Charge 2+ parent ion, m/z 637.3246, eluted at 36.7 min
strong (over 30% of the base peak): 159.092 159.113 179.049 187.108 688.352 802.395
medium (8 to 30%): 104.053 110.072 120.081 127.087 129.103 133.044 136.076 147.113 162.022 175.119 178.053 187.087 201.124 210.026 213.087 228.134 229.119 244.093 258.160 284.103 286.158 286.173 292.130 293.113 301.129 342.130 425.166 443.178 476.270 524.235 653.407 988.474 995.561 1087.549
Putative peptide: SVVWNPDETVK 0.99
Mods: none
Calculated monoisotopic mass: 1272.6350 Da
Mass error: -0.3 ppm
Matched intensity: 64%
Precursor neutral mass: 1272.635 Da
Order not shown by the fragments: S1-V2, P6-D7, E8-V10
Peak assignments:
mz,ion
159.113,a2
187.108,b2
688.352,y6
159.092,imm W
802.395,y7
129.103,y1-H2O
988.474,y8
147.113,y1
201.124,internal-TV
286.158,internal-VW
286.173,b3
476.270,y4
258.160,internal-VW-CO
1087.549,y9
342.130,internal-PDE
443.178,internal-PDET
301.129,internal-WN
213.087,internal-PD

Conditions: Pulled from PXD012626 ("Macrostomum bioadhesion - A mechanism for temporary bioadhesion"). Organism(s): Macrostomum lignano. Recorded for this sample: strain: DV1; material: tail tissue; extract: deglycosylated. Digestion enzyme: trypsin. The mass spectrometer used was Q Exactive, with HCD as the fragmentation method.